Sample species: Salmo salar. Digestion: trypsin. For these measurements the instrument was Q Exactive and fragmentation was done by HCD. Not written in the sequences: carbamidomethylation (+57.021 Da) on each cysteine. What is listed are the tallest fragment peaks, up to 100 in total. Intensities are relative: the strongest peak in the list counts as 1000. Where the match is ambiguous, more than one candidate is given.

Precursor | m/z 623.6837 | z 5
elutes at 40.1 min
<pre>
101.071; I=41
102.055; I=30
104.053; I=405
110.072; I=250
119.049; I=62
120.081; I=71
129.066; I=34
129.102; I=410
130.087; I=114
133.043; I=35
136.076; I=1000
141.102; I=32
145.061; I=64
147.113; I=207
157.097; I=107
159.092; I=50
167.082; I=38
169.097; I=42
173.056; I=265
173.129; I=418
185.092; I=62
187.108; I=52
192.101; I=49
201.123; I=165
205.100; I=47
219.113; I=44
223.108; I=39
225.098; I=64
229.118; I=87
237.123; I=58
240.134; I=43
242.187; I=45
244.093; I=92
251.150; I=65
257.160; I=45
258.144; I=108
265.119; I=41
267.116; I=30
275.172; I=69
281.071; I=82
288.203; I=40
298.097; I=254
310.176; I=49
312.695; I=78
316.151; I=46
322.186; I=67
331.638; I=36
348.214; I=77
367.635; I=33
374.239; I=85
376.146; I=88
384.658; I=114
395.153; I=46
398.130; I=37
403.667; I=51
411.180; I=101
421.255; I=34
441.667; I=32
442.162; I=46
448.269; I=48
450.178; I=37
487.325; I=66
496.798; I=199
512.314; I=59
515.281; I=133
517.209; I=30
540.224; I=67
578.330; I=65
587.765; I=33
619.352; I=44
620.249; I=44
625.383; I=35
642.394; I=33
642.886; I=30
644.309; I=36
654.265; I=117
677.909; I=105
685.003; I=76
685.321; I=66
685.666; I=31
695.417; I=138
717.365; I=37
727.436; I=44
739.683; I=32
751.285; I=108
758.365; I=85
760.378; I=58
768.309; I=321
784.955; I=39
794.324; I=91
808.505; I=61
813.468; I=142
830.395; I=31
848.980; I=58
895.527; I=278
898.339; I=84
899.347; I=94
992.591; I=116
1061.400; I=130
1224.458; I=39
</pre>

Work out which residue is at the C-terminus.
It is lysine (K).

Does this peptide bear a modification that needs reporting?
Nope.

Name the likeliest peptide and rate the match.
CHLENNMYTMSHYYDYPSIAHLVQK 0.99

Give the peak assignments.
y_1: 147.113
y_2: 275.172
y_3: 374.239
y_4: 487.325
y_5²⁺: 312.695
y_6: 695.417
y_6²⁺: 348.214
y_7: 808.505
y_8: 895.527
y_8²⁺: 448.269
y_9: 992.591
y_9²⁺: 496.798
y_10²⁺: 578.330
y_12²⁺: 717.365
y_17³⁺: 685.003
b_2: 298.097
b_3: 411.180
b_4: 540.224
b_5: 654.265
b_6: 768.309
b_6²⁺: 384.658
b_7: 899.347
b_7²⁺: 450.178
y_1-H2O: 129.102
y_1-NH3: 130.087
y_2-H2O: 257.160
y_2-NH3: 258.144
b_6-NH3: 751.285
b_6-NH3²⁺: 376.146
b_7-NH3²⁺: 441.667
a_1: 133.043
internal PS-CO: 157.097
internal PS-H2O: 167.082
internal SI-CO: 173.129
internal PS: 185.092
internal SI: 201.123
internal SH: 225.098
internal YT-CO: 237.123
internal EN: 244.093
internal HL: 251.150
internal YT: 265.119
internal IAH: 322.186
internal AHLV: 421.255
internal YYD: 442.162
internal PSIAHL: 619.352
imm Q: 101.071
imm E: 102.055
imm M: 104.053
imm H: 110.072
imm Y: 136.076

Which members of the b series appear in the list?
b2, b3, b4, b5, b6 and b7.

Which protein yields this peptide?
Integrin beta (LOC106568844, A0A1S3LW20), residues 301 to 325; number of other genes with the same peptide: 3.

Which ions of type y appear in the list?
y1, y2, y3, y4, y5, y6, y7, y8, y9, y10, y12 and y17.